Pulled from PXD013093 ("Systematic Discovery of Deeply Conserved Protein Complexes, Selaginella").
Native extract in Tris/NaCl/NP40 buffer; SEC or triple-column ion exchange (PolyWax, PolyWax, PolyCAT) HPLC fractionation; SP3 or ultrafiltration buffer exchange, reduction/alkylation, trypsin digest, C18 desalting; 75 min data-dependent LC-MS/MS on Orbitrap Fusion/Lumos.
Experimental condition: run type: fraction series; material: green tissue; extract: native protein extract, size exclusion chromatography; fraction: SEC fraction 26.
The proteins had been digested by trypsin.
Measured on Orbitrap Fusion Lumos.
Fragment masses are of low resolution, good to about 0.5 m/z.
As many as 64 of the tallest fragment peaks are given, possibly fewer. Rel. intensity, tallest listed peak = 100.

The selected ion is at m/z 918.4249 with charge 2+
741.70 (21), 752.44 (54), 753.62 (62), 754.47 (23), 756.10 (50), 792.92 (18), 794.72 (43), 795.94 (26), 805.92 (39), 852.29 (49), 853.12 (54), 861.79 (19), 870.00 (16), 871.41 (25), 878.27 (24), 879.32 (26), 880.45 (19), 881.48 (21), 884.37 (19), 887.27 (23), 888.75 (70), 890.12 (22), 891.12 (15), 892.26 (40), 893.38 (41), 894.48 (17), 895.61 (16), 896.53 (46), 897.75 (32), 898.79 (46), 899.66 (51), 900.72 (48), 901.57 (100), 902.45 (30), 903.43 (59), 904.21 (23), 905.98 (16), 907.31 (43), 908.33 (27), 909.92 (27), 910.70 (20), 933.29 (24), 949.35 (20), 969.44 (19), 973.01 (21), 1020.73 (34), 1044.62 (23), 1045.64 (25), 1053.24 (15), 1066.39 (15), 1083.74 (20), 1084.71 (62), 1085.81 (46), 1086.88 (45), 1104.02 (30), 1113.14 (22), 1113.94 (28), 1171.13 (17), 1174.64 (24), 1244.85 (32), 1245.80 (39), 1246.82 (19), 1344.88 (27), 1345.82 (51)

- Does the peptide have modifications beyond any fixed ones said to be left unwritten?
  None.

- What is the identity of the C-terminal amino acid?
  Aspartate [D].

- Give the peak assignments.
  * 752.44 = y6
* 1044.62 = y8
* 1084.71 = b9
* 1085.81 = b9 13C
* 1244.85 = y10
* 1344.88 = b11

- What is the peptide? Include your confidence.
  LIEHVAEEYPYKDDD
Reliability: 0.85

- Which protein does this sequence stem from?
  Trafficking protein particle complex subunit (SELMODRAFT_152815, D8S611), residues 170 to 184.

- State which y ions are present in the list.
  y6, y8 and y10.

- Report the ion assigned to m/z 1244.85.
  At m/z 1244.85 the ion is y10, which denotes the last 10 residues (AEEYPYKDDD), charge 1+.

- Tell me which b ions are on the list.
  b9 and b11.